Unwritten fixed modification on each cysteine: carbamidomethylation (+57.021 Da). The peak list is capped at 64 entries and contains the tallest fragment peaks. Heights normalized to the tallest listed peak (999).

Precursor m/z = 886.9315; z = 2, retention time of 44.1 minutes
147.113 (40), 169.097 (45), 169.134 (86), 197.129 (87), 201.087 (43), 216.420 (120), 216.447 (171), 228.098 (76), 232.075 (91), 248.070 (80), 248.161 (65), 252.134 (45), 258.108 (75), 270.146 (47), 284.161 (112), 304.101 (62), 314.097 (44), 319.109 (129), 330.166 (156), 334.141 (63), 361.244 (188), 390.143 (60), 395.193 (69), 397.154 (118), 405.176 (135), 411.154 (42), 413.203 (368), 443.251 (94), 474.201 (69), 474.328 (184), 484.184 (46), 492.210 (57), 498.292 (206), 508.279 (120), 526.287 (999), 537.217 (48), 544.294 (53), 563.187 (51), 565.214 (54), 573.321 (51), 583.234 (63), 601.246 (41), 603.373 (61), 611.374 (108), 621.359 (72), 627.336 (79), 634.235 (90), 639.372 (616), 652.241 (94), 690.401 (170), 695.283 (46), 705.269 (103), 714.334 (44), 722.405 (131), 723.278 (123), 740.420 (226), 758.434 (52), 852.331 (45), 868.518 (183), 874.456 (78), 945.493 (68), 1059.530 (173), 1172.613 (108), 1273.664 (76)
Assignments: y10+ 1059.530, y11+ 1172.613, y8+ 874.456, y12+ 1273.664, y9+ 945.493, b6-H2O+ 583.234, y5+ 573.321, b7+ 714.334, b3-H2O+ 314.097, b4-H2O+ 411.154, b6+ 601.246, y1+ 147.113
Candidates:
  ESDPATINAATELDTPK (prob. 0.90)
Modified residues: none
Elemental formula: C74H121N19O31
Precursor error: +0.5 ppm
Matched intensity: 11%
Backbone bonds with an ion: 7 of 16
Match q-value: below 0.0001
Source protein: Tenascin (TNC, F1MRZ6)
Protein positions: 973-989
Observed mass: 1771.848 Da
Order taken from the database: E1-A5, A10-E12, L13-P16

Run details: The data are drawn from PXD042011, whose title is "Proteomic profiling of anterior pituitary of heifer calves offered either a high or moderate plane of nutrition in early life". In terms of species, the sample is from Bos taurus. The sample: material: anterior pituitary; time: 21 weeks of age. Digestion of the proteins employed trypsin. Recorded with HCD fragmentation (instrument: Q Exactive HF).